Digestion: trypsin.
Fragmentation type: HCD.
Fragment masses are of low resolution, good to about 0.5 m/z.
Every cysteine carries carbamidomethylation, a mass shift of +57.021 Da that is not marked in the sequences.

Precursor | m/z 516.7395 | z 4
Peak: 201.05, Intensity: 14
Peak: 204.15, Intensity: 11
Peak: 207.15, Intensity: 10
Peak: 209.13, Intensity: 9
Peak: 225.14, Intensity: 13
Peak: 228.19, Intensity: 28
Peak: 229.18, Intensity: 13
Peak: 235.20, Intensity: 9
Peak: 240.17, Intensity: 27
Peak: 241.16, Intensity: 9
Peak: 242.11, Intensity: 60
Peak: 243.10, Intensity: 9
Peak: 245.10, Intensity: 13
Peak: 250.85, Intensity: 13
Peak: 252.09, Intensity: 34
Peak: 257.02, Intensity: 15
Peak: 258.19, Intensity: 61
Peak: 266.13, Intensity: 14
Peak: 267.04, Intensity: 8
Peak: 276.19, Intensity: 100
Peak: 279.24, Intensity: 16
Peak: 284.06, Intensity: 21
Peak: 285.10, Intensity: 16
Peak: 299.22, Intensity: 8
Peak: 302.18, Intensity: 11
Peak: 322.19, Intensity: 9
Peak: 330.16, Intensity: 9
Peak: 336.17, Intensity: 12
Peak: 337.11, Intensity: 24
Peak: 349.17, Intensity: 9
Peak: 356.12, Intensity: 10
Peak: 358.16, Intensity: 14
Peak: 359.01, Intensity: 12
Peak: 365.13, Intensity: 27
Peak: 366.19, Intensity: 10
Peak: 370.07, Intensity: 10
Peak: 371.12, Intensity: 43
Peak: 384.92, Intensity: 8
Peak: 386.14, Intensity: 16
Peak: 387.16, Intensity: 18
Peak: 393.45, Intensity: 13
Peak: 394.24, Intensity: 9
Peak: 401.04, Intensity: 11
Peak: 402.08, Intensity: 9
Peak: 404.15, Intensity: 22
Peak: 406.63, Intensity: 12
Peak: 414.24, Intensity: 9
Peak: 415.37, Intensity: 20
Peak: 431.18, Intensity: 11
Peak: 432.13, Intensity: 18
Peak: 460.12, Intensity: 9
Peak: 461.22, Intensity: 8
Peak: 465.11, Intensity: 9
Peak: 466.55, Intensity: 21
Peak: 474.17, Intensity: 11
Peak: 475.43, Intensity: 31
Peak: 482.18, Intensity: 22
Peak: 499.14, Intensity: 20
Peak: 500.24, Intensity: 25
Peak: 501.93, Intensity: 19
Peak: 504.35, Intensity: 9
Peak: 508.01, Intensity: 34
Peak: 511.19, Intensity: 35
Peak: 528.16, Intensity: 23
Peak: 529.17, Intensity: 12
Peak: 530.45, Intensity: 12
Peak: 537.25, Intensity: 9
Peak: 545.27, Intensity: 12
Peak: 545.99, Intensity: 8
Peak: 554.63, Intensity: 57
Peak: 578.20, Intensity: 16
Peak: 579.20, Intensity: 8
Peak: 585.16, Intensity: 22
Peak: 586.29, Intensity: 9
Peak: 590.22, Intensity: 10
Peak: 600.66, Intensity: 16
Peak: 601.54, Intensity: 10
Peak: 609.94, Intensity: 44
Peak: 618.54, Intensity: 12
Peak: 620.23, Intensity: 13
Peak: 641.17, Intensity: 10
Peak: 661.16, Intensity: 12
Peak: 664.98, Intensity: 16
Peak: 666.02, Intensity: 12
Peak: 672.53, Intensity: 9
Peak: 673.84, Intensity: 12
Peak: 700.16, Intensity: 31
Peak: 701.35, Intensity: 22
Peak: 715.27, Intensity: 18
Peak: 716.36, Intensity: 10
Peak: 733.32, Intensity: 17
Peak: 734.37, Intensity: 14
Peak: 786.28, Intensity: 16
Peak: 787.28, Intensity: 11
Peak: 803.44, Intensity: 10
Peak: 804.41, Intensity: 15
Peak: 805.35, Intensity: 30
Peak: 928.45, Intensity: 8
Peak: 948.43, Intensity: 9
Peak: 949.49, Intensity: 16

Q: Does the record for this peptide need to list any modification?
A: Negative.

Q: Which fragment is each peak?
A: 284.06 -> y2+; 431.18 -> y3+; 578.20 -> y4+; 715.27 -> y5+; 786.28 -> y6+; 475.43 -> y7++; 554.63 -> y9++; 252.09 -> b3+; 365.13 -> b4+; 528.16 -> b5+; 585.16 -> b6+; 700.16 -> b7+; 366.19 -> b4+ M+1; 586.29 -> b6+ M+1; 716.36 -> y5+ M+1

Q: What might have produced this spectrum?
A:
1. GHGLYGDEQSAYAHFFHK | 0.99

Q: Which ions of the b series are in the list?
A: b3, b4, b5, b6 and b7.

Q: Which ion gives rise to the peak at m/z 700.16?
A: Identity of m/z 700.16: b7+ - the first 7 residues (GHGLYGD), charge 1+.